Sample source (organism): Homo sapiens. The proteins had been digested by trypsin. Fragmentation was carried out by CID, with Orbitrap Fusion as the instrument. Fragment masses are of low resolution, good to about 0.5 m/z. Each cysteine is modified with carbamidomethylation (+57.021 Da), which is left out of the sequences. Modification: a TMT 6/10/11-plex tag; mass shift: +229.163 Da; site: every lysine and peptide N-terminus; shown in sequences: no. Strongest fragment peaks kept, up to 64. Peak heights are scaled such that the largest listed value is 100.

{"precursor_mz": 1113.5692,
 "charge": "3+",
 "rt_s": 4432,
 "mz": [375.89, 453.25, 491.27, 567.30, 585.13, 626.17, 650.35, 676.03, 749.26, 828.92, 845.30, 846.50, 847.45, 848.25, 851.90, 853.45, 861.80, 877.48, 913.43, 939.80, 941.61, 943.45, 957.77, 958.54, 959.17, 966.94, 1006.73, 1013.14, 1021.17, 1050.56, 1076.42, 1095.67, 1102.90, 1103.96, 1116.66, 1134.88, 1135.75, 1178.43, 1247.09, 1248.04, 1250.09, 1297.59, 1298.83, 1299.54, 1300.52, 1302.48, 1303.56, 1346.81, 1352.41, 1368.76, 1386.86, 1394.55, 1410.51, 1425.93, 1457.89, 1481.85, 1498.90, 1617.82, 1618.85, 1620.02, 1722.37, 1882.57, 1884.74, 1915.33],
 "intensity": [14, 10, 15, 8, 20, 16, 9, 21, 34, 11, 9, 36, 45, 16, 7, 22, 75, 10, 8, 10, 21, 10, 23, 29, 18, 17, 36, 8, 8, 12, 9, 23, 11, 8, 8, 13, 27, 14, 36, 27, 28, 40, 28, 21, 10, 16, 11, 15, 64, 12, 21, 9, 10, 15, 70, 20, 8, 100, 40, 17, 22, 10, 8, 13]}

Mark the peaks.
y5 846.50 | y6 +C 1006.73 | y7 +Q 1134.88 | y8 +Y 1297.59 | y12(2+) 861.80 | y13(2+) +C 941.61 | b9 1299.54 | b11 +SA 1457.89 | b12 +C 1617.82 | b15(2+) +PQA 957.77 | b17(2+) +QY 1102.90 | b19(2+) +QC 1247.09 | b21(2+) +PL 1352.41 | y7-18 1116.66 | b8-18 1095.67 | b10-18 1368.76 | y4 or y10(2+) 749.26 | y9 or b22(2+) 1425.93 | b9+i 1300.52 | b12+i 1618.85

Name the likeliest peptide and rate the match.
AGPLPDWFWSACPQAQYQCPLFLK
Estimated confidence: high, 99%
Alternative assignments: nothing close

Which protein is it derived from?
Mediator of RNA polymerase II transcription subunit 13 (MED13, Q9UHV7), residues 2074 to 2097.